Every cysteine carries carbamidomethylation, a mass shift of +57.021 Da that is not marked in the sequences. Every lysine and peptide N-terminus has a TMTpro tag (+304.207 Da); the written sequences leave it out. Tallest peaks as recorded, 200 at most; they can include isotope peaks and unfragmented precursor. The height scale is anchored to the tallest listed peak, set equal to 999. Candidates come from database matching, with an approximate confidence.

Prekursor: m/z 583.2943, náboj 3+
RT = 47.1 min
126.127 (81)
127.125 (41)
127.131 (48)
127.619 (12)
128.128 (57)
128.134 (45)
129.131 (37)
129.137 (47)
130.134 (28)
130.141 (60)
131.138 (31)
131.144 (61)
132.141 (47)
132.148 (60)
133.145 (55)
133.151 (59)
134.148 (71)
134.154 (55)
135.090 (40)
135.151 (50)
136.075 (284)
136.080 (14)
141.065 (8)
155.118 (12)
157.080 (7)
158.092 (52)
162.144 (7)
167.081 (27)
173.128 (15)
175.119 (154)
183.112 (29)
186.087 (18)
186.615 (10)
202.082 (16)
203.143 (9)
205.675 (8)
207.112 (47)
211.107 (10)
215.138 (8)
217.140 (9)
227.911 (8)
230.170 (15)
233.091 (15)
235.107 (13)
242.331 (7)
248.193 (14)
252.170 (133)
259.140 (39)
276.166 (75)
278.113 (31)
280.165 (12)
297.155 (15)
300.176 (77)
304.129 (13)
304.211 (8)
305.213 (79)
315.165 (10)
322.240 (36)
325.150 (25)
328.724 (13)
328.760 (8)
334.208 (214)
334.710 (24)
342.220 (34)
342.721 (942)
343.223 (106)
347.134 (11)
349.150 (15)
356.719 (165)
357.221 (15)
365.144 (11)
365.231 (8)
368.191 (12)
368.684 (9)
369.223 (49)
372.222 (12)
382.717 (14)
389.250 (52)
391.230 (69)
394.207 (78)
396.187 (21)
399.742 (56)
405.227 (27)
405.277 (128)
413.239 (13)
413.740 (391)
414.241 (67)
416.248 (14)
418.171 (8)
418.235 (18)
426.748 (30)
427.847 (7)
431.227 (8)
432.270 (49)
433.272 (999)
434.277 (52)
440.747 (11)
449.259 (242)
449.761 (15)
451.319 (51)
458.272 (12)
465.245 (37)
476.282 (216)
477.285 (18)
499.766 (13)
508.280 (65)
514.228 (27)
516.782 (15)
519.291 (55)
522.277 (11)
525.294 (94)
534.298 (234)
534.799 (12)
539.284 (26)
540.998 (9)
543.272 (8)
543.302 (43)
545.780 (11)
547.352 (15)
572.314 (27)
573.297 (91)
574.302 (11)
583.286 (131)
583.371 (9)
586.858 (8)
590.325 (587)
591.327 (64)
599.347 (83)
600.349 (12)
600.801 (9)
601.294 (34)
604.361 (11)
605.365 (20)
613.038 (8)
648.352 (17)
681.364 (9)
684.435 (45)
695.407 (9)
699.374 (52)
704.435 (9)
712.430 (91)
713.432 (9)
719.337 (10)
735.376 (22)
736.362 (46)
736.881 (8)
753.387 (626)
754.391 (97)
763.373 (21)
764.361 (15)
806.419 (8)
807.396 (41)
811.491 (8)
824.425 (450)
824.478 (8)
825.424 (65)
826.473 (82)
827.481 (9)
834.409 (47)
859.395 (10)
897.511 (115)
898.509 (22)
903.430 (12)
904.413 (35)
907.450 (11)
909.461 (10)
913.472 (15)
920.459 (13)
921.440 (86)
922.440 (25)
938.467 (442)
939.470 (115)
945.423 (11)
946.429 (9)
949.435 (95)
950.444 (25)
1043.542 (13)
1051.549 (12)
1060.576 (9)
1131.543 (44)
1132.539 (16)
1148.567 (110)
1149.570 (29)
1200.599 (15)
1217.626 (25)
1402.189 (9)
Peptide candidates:
1. QPS[+79.9663]LNAYNSLTR: very high
Formula: C66[13C]7H120N19[15N]2O26P | Share of listed intensity explained: 57% | Cleavages seen: 10 of 11 | From protein: Semaphorin-6A (SEMA6A, Q9H2E6) | Protein positions: 986-997 | Neutral mass: 1746.861 Da
Fragment matches: 126.127 [reporter ion], 127.125 [reporter ion], 127.131 [reporter ion], 128.128 [reporter ion], 128.134 [reporter ion], 129.131 [reporter ion], 129.137 [reporter ion], 130.134 [reporter ion], 130.141 [reporter ion], 131.138 [reporter ion], 131.144 [reporter ion], 132.141 [reporter ion], 132.148 [reporter ion], 133.145 [reporter ion], 133.151 [reporter ion], 134.148 [reporter ion], 134.154 [reporter ion], 135.151 [reporter ion], 136.075 [imm. Y], 158.092 [y1-NH3+], 175.119 [y1+], 186.087 [internal-NA], 186.615 [y3-NH3++], 202.082 [internal-NS], 207.112 [internal-AY-CO], 215.138 [internal-LT], 235.107 [internal-AY], 259.140 [y2-NH3+], 276.166 [y2+], 278.113 [internal-YN], 297.155 [internal-NSL-H2O], 305.213 [intact tag], 315.165 [internal-NSL], 347.134 [internal-YNS-H2O], 349.150 [internal-NAY], 365.144 [internal-YNS], 368.191 [y6-H2O++], 368.684 [y6-NH3++], 372.222 [y3-NH3+], 389.250 [y3+], 405.277 [a1+], 433.272 [b1+], 434.277 [b1+ isotope], 458.272 [y4-H2O+], 476.282 [y4+], 477.285 [y4+ isotope], 572.314 [y5-H2O+], 573.297 [y5-NH3+], 574.302 [y5-NH3+ isotope], 590.325 [y5+], 591.327 [y5+ isotope], 599.347 [b3-H3PO4+], 600.349 [b3-H3PO4+ isotope], 712.430 [b4-H3PO4+], 713.432 [b4-H3PO4+ isotope], 735.376 [y6-H2O+], 736.362 [y6-NH3+], 753.387 [y6+], 754.391 [y6+ isotope], 806.419 [y7-H2O+], 807.396 [y7-NH3+], 824.425 [y7+], 825.424 [y7+ isotope], 826.473 [b5-H3PO4+], 827.481 [b5-H3PO4+ isotope], 897.511 [b6-H3PO4+], 898.509 [b6-H3PO4+ isotope], 920.459 [y8-H2O+], 921.440 [y8-NH3+], 922.440 [y8-NH3+ isotope], 938.467 [y8+], 939.470 [y8+ isotope], 1051.549 [y9+], 1060.576 [b7-H3PO4+], 1217.626 [y11-H3PO4+]

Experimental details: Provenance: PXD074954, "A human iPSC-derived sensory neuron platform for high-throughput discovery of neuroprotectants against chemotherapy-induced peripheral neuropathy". The sample material stems from Homo sapiens. Sample conditions: run type: fraction series; extract: Fe-NTA phosphopeptide enrichment; fraction: 8. Peptides were produced with trypsin as the protease. Spectra were recorded on Orbitrap Ascend using HCD fragmentation.